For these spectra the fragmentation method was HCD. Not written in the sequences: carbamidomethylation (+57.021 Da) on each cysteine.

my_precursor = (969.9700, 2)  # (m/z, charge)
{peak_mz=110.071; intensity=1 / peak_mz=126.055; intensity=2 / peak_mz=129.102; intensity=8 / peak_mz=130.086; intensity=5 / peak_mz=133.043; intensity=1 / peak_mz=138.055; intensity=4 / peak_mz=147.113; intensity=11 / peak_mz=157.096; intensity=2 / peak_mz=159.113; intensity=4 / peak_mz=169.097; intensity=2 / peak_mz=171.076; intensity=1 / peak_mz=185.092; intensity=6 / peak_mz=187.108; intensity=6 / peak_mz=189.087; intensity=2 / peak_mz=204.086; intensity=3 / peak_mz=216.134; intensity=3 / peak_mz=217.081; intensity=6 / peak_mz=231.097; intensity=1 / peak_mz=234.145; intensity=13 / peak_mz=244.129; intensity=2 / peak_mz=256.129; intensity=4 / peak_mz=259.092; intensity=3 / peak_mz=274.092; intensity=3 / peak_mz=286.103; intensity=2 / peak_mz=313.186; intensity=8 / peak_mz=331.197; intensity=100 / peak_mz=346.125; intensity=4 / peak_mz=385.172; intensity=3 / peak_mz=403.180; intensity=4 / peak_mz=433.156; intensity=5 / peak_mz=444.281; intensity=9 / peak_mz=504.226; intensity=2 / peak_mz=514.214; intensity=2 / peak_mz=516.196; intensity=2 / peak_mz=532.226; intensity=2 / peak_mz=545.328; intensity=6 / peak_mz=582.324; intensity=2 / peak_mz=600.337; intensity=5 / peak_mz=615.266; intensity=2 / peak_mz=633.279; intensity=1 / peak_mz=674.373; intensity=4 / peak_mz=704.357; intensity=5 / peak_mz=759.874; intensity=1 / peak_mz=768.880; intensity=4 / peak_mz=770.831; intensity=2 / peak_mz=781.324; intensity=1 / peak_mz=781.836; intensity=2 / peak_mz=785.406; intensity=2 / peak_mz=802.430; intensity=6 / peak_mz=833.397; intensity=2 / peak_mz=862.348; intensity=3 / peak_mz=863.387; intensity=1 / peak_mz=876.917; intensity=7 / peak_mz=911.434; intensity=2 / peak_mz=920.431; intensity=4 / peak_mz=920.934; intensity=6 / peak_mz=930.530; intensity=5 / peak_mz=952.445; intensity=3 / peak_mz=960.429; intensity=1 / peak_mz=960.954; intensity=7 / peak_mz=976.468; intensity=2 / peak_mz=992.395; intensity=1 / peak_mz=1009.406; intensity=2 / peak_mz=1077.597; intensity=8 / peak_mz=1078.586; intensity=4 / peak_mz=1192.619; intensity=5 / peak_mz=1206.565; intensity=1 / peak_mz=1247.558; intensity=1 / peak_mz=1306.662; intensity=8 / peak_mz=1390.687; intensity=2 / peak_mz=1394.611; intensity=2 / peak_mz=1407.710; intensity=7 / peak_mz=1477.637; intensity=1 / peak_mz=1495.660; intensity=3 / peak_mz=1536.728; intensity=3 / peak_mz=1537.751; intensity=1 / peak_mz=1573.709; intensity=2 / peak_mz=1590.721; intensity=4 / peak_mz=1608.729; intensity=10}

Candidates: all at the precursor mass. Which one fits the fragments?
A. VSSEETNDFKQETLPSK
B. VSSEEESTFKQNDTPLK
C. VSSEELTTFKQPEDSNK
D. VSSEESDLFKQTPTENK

Answer: A (VSSEETNDFKQETLPSK). For the b and y ions, the match counts are 27 for A, 11 for B, 11 for C and 11 for D.

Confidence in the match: confident, 99%
Fragment ions: 129.102 -> y1-H2O, 130.086 -> y1-NH3, 147.113 -> y1, 157.096 -> int(PS-CO), 159.113 -> a2, 169.097 -> b2-H2O, 185.092 -> int(PS), 187.108 -> b2, 189.087 -> int(SE-CO), 216.134 -> y2-H2O, 217.081 -> int(SE), 231.097 -> int(ET), 234.145 -> y2, 256.129 -> b3-H2O, 259.092 -> int(EE), 313.186 -> y3-H2O, 331.197 -> y3, 346.125 -> int(SEE), 385.172 -> b4-H2O, 403.180 -> b4, 433.156 -> int(SSEE), 444.281 -> y4, 504.226 -> a5, 514.214 -> b5-H2O, 532.226 -> b5, 545.328 -> y5, 615.266 -> b6-H2O, 633.279 -> b6, 674.373 -> y6, 704.357 -> y12^2, 759.874 -> y13-H2O^2, 768.880 -> y13^2, 785.406 -> y7-NH3, 802.430 -> y7, 833.397 -> y14^2, 862.348 -> b8, 876.917 -> y15^2, 911.434 -> y16-H2O^2, 920.431 -> y16^2, 920.934 -> y16^2 13C, 930.530 -> y8, 960.954 -> precursor-H2O^2, 992.395 -> b9-NH3, 1009.406 -> b9, 1077.597 -> y9, 1192.619 -> y10, 1247.558 -> b11-H2O, 1306.662 -> y11, 1390.687 -> y12-NH3, 1394.611 -> b12, 1407.710 -> y12, 1477.637 -> b13-H2O, 1495.660 -> b13, 1536.728 -> y13, 1590.721 -> b14-H2O, 1608.729 -> b14